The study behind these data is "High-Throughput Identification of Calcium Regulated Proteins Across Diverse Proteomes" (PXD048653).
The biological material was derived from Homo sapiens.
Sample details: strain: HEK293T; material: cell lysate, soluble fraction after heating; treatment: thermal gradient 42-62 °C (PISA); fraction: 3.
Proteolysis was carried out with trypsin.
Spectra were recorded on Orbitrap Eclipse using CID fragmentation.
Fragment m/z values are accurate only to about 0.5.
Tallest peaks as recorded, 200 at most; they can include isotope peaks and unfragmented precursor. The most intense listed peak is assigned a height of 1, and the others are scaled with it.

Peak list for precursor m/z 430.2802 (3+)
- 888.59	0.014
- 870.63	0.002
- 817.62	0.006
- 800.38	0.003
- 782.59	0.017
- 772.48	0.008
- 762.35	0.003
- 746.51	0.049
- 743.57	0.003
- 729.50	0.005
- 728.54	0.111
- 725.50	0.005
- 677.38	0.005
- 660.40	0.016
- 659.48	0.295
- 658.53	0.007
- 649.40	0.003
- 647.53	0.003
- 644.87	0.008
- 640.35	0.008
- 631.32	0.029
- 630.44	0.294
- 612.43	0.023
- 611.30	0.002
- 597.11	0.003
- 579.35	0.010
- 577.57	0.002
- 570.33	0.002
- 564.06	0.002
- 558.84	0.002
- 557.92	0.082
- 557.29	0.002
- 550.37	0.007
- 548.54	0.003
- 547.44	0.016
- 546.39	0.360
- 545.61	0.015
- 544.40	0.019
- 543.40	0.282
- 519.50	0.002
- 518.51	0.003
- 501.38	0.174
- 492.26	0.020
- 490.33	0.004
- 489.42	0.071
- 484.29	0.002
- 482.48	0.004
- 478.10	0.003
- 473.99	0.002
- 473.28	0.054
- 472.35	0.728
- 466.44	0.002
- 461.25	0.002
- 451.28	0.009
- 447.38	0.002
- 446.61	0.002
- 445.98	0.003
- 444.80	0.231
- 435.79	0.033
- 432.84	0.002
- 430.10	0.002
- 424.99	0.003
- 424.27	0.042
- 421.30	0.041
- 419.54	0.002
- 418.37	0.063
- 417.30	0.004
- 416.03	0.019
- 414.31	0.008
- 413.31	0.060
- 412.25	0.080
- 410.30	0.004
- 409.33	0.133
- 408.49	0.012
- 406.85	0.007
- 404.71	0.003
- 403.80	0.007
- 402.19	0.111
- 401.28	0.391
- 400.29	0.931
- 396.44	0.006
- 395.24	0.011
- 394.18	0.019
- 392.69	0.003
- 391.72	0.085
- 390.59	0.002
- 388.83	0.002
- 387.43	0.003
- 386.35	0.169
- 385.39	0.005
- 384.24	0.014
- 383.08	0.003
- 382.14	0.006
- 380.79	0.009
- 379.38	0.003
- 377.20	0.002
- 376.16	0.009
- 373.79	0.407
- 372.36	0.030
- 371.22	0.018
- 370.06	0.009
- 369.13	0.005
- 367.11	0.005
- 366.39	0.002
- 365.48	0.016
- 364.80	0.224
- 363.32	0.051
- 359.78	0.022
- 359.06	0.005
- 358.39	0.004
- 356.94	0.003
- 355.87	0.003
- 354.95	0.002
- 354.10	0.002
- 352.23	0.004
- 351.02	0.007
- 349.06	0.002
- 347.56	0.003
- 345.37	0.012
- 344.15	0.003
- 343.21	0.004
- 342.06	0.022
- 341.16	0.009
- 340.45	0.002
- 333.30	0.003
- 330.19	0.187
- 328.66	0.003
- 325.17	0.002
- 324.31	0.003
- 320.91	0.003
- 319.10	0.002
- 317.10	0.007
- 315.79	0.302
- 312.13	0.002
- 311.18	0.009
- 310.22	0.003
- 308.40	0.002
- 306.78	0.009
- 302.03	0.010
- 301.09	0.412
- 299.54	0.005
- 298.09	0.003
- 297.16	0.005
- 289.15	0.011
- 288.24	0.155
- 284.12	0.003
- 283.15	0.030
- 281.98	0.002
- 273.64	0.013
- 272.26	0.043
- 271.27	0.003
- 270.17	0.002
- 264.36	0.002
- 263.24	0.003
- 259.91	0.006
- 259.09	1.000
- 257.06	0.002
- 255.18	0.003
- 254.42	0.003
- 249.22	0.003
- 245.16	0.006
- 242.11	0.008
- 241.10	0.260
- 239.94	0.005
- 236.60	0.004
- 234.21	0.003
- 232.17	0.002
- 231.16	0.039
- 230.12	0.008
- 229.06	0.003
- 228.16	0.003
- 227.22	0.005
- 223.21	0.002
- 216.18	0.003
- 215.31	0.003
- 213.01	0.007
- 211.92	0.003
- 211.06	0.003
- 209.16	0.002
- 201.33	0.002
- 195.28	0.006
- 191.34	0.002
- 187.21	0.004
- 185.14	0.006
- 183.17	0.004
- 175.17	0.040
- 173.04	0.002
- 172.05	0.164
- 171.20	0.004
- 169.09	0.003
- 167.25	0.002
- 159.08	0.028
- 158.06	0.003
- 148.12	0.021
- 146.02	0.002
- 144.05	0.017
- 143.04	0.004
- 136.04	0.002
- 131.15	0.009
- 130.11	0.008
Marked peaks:
175.17 y1+ +R
288.24 y2+ +L
472.35 y4+ +AL
543.40 y5+ +A
272.26 y5++
630.44 y6+ +S
315.79 y6++
372.36 y7++ +L
418.37 b1+ +[TMTpro]-L
489.42 b2+ +A
546.39 b3+ +G
659.48 b4+ +L
746.51 b5+ +S
373.79 b5++
409.33 b6++ +A
444.80 b7++ +A
501.38 b8++ +L
557.92 b9++ +L
612.43 y6-H2O+
363.32 y7-H2O++
391.72 y8-H2O++
728.54 b5-H2O+
364.80 b5-H2O++
400.29 b6-H2O++
419.54 b1+ iso1
473.28 y4+ iso1
490.33 b2+ iso1
544.40 y5+ iso1
547.44 b3+ iso1
631.32 y6+ iso1
660.40 b4+ iso1
729.50 b5-H2O+ iso1
Potential peptides:
- [TMTpro]-LAGLSAALLR [99%]
PTMs: a TMTpro tag on the N-terminus; Calculated mass: 1287.8199 Da; Error: -0.9 ppm; Share of listed intensity explained: 58%; Backbone bonds with an ion: 9 of 9; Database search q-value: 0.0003; Organism: Homo sapiens; Precursor neutral mass: 1287.819 Da; Order not fixed by the main ion series: none